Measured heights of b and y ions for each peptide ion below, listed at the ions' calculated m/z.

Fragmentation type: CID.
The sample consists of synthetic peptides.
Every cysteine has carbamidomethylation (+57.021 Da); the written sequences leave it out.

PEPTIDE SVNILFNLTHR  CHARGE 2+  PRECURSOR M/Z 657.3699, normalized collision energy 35
187.108 1 b2
301.151 25 b3
312.178 7 y2
394.214 1 y6²⁺
413.226 20 y3
414.235 29 b4
450.756 3 y7²⁺
507.298 9 y8²⁺
526.310 14 y4
527.319 13 b5
564.320 64 y9²⁺
570.314 1 b10²⁺
613.854 4 y10²⁺
640.353 44 y5
674.387 4 b6
787.421 100 y6
788.430 29 b7
900.505 83 y7
901.514 32 b8
1002.562 4 b9
1013.589 13 y8
1127.632 9 y9
1139.621 6 b10

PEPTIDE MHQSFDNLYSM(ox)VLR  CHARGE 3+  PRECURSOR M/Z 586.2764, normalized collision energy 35
175.119 5 y1
194.139 1 y3²⁺
199.086 1 b3²⁺
242.602 1 b4²⁺
267.657 1 y4²⁺
269.107 3 b2
288.203 11 y2
311.173 7 y5²⁺
316.136 1 b5²⁺
373.650 1 b6²⁺
387.271 8 y3
392.705 41 y6²⁺
397.165 1 b3
430.671 5 b7²⁺
449.247 5 y7²⁺
484.197 1 b4
487.213 78 b8²⁺
506.268 4 y8²⁺
534.307 12 y4
563.782 4 y9²⁺
568.745 43 b9²⁺
612.261 6 b10²⁺
621.339 75 y5
631.266 2 b5
637.316 1 y10²⁺
680.832 1 y11²⁺
685.779 6 b11²⁺
735.313 17 b12²⁺
744.861 3 y12²⁺
746.293 6 b6
784.402 100 y6
791.855 30 b13²⁺
813.391 1 y13²⁺
860.336 14 b7
897.486 3 y7
973.420 24 b8
1011.529 1 y8
1126.556 1 y9
1136.483 3 b9
1223.515 1 b10
1370.550 1 b11

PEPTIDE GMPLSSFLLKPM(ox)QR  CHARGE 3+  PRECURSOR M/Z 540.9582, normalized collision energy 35
175.119 1 y1
189.069 3 b2
225.610 1 y3²⁺
274.136 1 y4²⁺
286.122 1 b3
303.178 1 y2
338.184 2 y5²⁺
394.726 1 y6²⁺
399.206 1 b4
450.213 1 y3
451.268 1 y7²⁺
486.238 1 b5
524.802 1 y8²⁺
547.266 1 y4
568.318 2 y9²⁺
573.270 1 b6
586.331 1 b11²⁺
611.834 3 y10²⁺
668.376 3 y11²⁺
675.361 1 y5
716.903 100 y12²⁺
720.339 1 b7
723.878 1 b13²⁺
782.423 1 y13²⁺
788.445 1 y6
833.423 1 b8
901.529 1 y7
946.507 1 b9
1074.602 1 b10
1222.661 1 y10

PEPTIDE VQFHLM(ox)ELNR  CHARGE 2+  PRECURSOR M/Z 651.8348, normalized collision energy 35
228.134 21 b2
289.162 6 y2
313.176 1 b5²⁺
339.666 1 y5²⁺
375.203 13 b3
396.208 2 y6²⁺
402.246 17 y3
451.215 3 b7²⁺
464.737 38 y7²⁺
507.758 5 b8²⁺
512.262 25 b4
531.289 26 y4
538.271 100 y8²⁺
602.301 27 y9²⁺
625.346 47 b5
678.324 45 y5
772.381 9 b6
791.408 51 y6
901.424 14 b7
928.467 49 y7
1014.508 11 b8
1075.535 69 y8
1128.551 13 b9
1203.594 1 y9

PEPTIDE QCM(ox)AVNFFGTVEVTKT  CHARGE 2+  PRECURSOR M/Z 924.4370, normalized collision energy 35
289.096 2 b2
349.208 11 y3
436.132 2 b3
448.277 12 y4
491.266 6 y9²⁺
507.169 3 b4
577.319 36 y5
606.237 13 b5
671.356 1 y12²⁺
676.388 17 y6
720.280 9 b6
777.435 22 y7
834.457 60 y8
860.408 14 y15²⁺
864.908 7 b15²⁺
867.349 10 b7
981.525 43 y9
1014.417 11 b8
1071.439 4 b9
1128.594 35 y10
1172.486 8 b10
1242.636 100 y11
1271.555 12 b11
1341.705 15 y12
1400.597 10 b12
1412.742 13 y13
1499.666 10 b13
1559.777 7 y14
1600.713 8 b14

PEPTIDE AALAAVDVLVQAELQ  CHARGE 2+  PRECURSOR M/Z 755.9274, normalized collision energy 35
256.166 2 b3
260.160 14 y2
327.203 5 b4
389.203 6 y3
398.240 11 b5
460.240 24 y4
497.308 38 b6
588.299 97 y5
612.335 16 b7
687.367 64 y6
711.404 88 b8
800.451 94 y7
824.488 75 b9
899.520 11 y8
923.556 100 b10
1014.547 55 y9
1051.615 29 b11
1113.615 12 y10
1122.652 26 b12
1184.652 9 y11
1251.694 46 b13
1255.689 6 y12
1364.778 64 b14
1368.773 1 y13